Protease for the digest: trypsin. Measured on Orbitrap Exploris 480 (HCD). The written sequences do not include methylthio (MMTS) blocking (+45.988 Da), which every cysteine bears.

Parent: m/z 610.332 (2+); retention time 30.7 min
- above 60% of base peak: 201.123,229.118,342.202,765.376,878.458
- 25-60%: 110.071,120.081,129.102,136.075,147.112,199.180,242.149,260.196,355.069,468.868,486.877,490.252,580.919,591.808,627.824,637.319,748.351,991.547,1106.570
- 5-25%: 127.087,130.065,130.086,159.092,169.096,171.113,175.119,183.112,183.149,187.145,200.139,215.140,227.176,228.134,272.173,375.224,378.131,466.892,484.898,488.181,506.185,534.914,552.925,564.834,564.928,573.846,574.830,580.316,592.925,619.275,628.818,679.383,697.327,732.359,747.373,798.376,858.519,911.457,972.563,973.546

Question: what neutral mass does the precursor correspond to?
Take the m/z, subtract 1.00728, multiply what remains by 2, and you get 1218.649 Da.

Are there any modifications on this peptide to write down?
No, nothing to report.

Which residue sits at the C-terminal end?
Lysine [K].

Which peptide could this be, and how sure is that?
{"IDIIQFDDIK": "very high, 99%"}

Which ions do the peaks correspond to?
120.081,immonium F
129.102,y1-H2O+
130.086,y1-NH3+
147.112,y1+
199.180,int(II-CO)
201.123,a2+
227.176,int(II)
229.118,b2+
242.149,int(IQ)
260.196,y2+
342.202,b3+
375.224,y3+
378.131,int(FDD)
490.252,y4+
506.185,int(QFDD)
637.319,y5+
747.373,y6-H2O+
748.351,y6-NH3+
765.376,y6+
878.458,y7+
973.546,y8-H2O+
991.547,y8+
1106.570,y9+

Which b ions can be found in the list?
b2 and b3.

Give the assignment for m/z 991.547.
Identity of m/z 991.547: y8+ - the last 8 residues (IIQFDDIK), charge 1+.

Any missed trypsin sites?
Zero.